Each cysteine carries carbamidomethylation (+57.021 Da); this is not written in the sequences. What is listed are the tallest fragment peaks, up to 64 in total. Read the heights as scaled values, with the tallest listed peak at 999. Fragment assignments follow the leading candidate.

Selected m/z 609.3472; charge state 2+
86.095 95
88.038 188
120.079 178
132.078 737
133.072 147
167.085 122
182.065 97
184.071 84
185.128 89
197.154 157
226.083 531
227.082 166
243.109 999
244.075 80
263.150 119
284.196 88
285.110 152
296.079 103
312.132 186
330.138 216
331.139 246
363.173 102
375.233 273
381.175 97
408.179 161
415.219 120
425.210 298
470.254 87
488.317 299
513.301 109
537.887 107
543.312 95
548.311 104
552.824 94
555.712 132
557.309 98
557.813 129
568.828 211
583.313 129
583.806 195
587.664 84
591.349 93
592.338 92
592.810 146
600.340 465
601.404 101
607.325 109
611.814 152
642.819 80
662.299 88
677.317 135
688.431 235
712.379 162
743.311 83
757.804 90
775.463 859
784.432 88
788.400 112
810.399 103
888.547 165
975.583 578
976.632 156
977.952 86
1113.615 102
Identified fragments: 375.233 is y3, 488.317 is y4, 601.404 is y5, 688.431 is y6, 775.463 is y7, 888.547 is y8, 975.583 is y9, 243.109 is b2, 330.138 is b3, 543.312 is y10-18^2+, 226.083 is b2-17, 312.132 is b3-18, 425.210 is b4-18, 600.340 is parent-18^2+, 86.095 is imm(L/I)
ID: NQSLSSILVSR[+14.0157]
Confidence in the match: strong, 85%
PTMs: methylation on R11; Molecular formula: C51H92N16O18; Calculated monoisotopic mass: 1216.6776 Da; Error: +1.9 ppm; Cleavages seen: 7 of 10; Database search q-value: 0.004; Neutral mass: 1216.680 Da

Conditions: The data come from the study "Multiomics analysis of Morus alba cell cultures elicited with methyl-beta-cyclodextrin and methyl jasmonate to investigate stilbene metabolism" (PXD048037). The sample derives from Morus alba. Experimental condition: material: suspension culture cells; extract: total protein, phenol extraction, tryptic digest; treatment: control (unelicited); time: 72 h. The digest was prepared with trypsin. Precursors were fragmented using CID; instrument: 6550 iFunnel Q-TOF LC/MS.